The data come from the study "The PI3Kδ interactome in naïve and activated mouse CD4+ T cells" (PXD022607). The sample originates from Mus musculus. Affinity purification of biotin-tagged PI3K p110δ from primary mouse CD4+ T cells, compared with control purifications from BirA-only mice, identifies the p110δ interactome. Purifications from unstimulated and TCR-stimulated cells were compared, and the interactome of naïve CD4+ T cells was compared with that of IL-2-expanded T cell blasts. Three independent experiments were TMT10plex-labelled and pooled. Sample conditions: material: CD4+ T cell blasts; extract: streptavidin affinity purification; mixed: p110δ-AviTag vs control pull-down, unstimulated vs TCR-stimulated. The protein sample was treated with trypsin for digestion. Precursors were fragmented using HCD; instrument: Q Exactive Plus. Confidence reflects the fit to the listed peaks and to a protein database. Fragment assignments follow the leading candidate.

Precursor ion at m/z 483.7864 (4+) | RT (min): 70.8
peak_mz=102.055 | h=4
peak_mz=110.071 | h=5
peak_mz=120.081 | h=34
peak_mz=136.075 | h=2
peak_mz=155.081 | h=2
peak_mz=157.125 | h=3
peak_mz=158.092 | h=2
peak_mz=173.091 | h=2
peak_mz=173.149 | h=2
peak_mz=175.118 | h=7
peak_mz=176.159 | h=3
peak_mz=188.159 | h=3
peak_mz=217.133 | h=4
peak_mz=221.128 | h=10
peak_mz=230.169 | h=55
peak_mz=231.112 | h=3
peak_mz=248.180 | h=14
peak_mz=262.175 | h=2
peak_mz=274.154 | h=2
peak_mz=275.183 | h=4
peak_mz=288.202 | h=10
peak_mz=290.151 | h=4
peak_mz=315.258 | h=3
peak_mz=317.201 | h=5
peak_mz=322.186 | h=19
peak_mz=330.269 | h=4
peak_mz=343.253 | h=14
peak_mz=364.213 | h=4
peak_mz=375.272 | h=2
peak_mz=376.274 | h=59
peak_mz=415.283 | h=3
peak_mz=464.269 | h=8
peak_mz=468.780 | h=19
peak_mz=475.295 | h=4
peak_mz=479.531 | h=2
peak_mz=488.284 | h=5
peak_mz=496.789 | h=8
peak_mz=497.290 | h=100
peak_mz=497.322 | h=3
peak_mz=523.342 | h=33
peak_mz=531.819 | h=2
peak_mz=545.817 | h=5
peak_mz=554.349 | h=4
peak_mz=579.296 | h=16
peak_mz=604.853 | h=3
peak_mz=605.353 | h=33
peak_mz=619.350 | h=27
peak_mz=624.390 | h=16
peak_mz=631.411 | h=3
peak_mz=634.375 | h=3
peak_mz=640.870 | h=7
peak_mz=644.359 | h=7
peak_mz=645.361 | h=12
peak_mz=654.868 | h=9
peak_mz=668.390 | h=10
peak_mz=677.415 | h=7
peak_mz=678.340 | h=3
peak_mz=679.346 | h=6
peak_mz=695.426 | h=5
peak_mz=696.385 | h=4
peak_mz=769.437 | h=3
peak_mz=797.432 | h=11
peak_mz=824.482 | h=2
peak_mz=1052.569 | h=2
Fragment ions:
376.27  y1 +K(tmt)
523.34  y2 +F
262.18  y2(2+)
624.39  y3 +T
695.43  y4 +A
677.42  y8(2+)
317.20  b1 +(tmt)-S
464.27  b2 +F
579.30  b3 +D
468.78  b4(2+) +K(tmt)
497.29  b5(2+) +G
545.82  b6(2+) +P
619.35  b7(2+) +F
654.87  b8(2+) +A
824.48  y5-H2O
488.28  b5-H2O(2+)
696.39  b9-H2O(2+)
479.53  precursor-NH3(4+)
155.08  internal-GP
173.09  internal-AT
415.28  internal-K(tmt)G
120.08  immonium F
230.17  intact tag
Hits:
* (tmt)-SFDK(tmt)GPFATFK(tmt) - 0.90
PTMs: a TMT 6/10/11-plex tag on the N-terminus, a TMT 6/10/11-plex tag on K4 and a TMT 6/10/11-plex tag on K11
Explained intensity: 63%
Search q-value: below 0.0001
Neutral mass: 1931.116 Da
Stretches of unproven order: none